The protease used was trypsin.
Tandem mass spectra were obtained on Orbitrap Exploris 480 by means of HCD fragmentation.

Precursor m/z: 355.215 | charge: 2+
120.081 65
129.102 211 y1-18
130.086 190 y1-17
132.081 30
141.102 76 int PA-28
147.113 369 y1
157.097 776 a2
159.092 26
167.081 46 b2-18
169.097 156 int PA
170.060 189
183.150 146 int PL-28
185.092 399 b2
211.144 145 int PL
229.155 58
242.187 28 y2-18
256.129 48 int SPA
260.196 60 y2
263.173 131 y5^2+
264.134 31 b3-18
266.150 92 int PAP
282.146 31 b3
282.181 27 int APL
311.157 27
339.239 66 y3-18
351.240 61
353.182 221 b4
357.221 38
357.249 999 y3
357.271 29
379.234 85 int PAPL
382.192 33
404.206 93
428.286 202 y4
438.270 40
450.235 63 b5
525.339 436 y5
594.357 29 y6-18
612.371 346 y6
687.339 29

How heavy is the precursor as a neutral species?
Taking the proton mass 1.00728 off the m/z and then multiplying by 2 gives 708.415 Da.

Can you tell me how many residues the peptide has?
Peptide length = 7 residues.

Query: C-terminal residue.
Residue: lysine (K).

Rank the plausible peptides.
PSPAPLK (prob. 99%)